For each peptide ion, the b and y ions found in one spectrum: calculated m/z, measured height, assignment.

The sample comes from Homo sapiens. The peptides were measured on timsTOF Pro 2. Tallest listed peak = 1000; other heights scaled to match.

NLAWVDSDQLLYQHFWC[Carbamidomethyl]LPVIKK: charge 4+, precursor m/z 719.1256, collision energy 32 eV
> 275.208 (504) y2
> 299.171 (836) b3
> 485.251 (477) b4
> 487.360 (563) y4
> 584.413 (668) y5
> 664.371 (318) y10++
> 697.497 (405) y6
> 728.400 (627) y11++
> 809.932 (1000) y12++
> 857.528 (327) y7
> 866.474 (473) y13++
> 901.405 (55) b8
> 923.016 (300) y14++
> 987.045 (609) y15++
> 1029.464 (300) b9
> 1043.607 (400) y8
> 1044.559 (595) y16++
> 1088.075 (459) y17++
> 1088.999 (423) b17++
> 1142.548 (327) b10
> 1145.588 (532) y18++
> 1195.122 (536) y19++

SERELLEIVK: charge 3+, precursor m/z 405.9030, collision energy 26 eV
> 246.181 (505) y2
> 359.265 (636) y3
> 373.183 (626) b3
> 488.308 (453) y4
> 502.226 (1000) b4
> 564.835 (622) y9++
> 601.392 (710) y5
> 615.310 (355) b5
> 728.394 (257) b6
> 857.436 (299) b7
> 970.520 (168) b8

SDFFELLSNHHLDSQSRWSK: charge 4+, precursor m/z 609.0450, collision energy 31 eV
> 234.145 (384) y2
> 350.135 (394) b3
> 420.224 (471) y3
> 439.728 (549) y7++
> 497.203 (296) b4
> 497.241 (542) y8++
> 553.783 (293) y9++
> 576.325 (242) y4
> 622.313 (741) y10++
> 626.246 (141) b5
> 663.357 (310) y5
> 690.842 (303) y11++
> 739.330 (316) b6
> 747.863 (549) y12++
> 778.362 (461) b13++
> 791.379 (465) y13++
> 791.416 (88) y6
> 847.922 (492) y14++
> 878.448 (138) y7
> 904.464 (751) y15++
> 929.424 (88) b16++
> 968.985 (1000) y16++
> 993.475 (327) y8
> 1042.519 (350) y17++
> 1053.489 (175) b9
> 1106.559 (209) y9
> 1190.548 (303) b10
> 1243.618 (330) y10

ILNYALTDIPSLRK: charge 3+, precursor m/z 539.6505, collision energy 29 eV
> 300.695 (879) y5++
> 521.816 (151) y9++
> 575.319 (871) b5
> 600.383 (227) y5
> 638.867 (629) y11++
> 688.403 (311) b6
> 695.888 (886) y12++
> 713.467 (1000) y6
> 828.494 (364) y7
> 929.541 (750) y8
> 1042.625 (614) y9
> 1113.663 (674) y10

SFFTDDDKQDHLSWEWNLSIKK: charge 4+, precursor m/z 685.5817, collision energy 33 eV
> 235.108 (390) b2
> 275.208 (221) y2
> 294.708 (179) y5++
> 382.176 (514) b3
> 388.292 (538) y3
> 444.769 (631) y7++
> 475.324 (1000) y4
> 478.703 (610) b8++
> 588.408 (600) y5
> 598.251 (452) b5
> 600.246 (200) b10++
> 645.846 (424) y10++
> 668.776 (179) b11++
> 702.388 (476) y11++
> 702.451 (952) y6
> 770.917 (334) y12++
> 828.305 (307) b7
> 828.431 (231) y13++
> 861.873 (404) b14++
> 888.530 (417) y7
> 892.460 (421) y14++
> 926.395 (404) b15++
> 956.400 (224) b8
> 956.507 (514) y15++
> 1014.021 (110) y16++
> 1017.573 (234) y8
> 1019.434 (148) b16++
> 1071.534 (435) y17++
> 1076.456 (300) b17++
> 1129.048 (376) y18++
> 1179.572 (417) y19++
> 1199.485 (138) b10
> 1203.652 (352) y9
> 1290.684 (252) y10
> 1336.544 (86) b11
> 1403.768 (117) y11

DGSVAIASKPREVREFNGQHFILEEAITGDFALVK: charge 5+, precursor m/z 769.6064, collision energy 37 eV
> 359.265 (508) y3
> 577.371 (1000) y5
> 749.419 (383) y7
> 829.441 (453) b9
> 850.467 (492) y8
> 963.551 (430) y9
> 994.528 (820) y18++
> 1163.631 (516) y11

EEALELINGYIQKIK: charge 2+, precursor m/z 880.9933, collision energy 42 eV
> 259.092 (403) b2
> 260.197 (518) y2
> 330.130 (776) b3
> 443.214 (443) b4
> 516.350 (358) y4
> 572.256 (1000) b5
> 629.434 (383) y5
> 685.340 (378) b6
> 792.498 (418) y6
> 798.424 (473) b7
> 849.519 (483) y7
> 963.562 (622) y8
> 969.489 (328) b9
> 1076.646 (657) y9
> 1132.552 (383) b10
> 1189.730 (373) y10
> 1245.636 (488) b11
> 1318.773 (269) y11
> 1431.857 (219) y12
> 1502.894 (443) y13

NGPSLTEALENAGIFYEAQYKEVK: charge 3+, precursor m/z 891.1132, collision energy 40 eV
> 356.156 (826) b4
> 375.224 (295) y3
> 433.243 (543) y7++
> 469.241 (282) b5
> 570.288 (527) b6
> 652.830 (419) y10++
> 666.382 (228) y5
> 699.331 (382) b7
> 737.882 (573) y12++
> 770.368 (390) b8
> 830.422 (1000) y14++
> 865.478 (344) y7
> 883.452 (133) b9
> 894.944 (353) y15++
> 951.486 (510) y16++
> 987.004 (357) y17++
> 994.520 (349) y8
> 1012.495 (523) b10
> 1051.526 (108) y18++
> 1102.050 (535) y19++
> 1157.584 (266) y9
> 1158.592 (46) y20++
> 1202.108 (315) y21++
> 1250.634 (95) y22++
> 1254.596 (232) b13
> 1304.652 (212) y10
> 1367.680 (253) b14
> 1474.758 (237) y12

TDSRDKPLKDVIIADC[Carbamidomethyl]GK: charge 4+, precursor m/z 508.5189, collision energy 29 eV
> 204.134 (82) y2
> 217.082 (63) b2
> 275.618 (77) y5++
> 332.160 (85) y6++
> 352.172 (93) b6++
> 364.165 (717) y3
> 400.698 (60) b7++
> 457.241 (72) b8++
> 460.215 (40) b4
> 479.192 (344) y4
> 521.288 (185) b9++
> 550.229 (1000) y5
> 559.797 (43) y10++
> 575.242 (123) b5
> 578.801 (229) b10++
> 616.339 (91) y11++
> 628.336 (521) b11++
> 663.313 (101) y6
> 664.866 (67) y12++
> 684.878 (455) b12++
> 703.337 (250) b6
> 728.913 (71) y13++
> 741.420 (75) b13++
> 776.397 (100) y7
> 800.390 (66) b7
> 875.466 (38) y8
> 913.474 (86) b8
> 914.467 (64) b16++
> 990.492 (38) y9
> 1041.569 (57) b9
> 1118.587 (39) y10
> 1156.596 (44) b10
> 1255.664 (49) b11

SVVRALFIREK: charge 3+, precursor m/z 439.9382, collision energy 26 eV
> 257.161 (597) b5++
> 346.708 (395) y5++
> 387.237 (423) b7++
> 403.250 (383) y6++
> 432.257 (492) y3
> 442.277 (351) b4
> 513.314 (347) b5
> 545.341 (262) y4
> 566.353 (1000) y9++
> 586.351 (573) b10++
> 615.888 (488) y10++
> 626.398 (306) b6
> 692.409 (524) y5
> 773.467 (246) b7
> 805.493 (44) y6
> 876.530 (327) y7

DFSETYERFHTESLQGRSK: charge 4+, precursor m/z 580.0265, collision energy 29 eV
> 263.103 (876) b2
> 390.246 (630) y3
> 447.267 (520) y4
> 571.799 (831) y10++
> 575.326 (390) y5
> 688.410 (513) y6
> 707.307 (1000) b11++
> 775.442 (455) y7
> 869.437 (617) y14++
> 872.331 (422) b7
> 919.961 (117) y15++
> 964.427 (591) b16++
> 1005.532 (669) y9
> 1028.432 (234) b8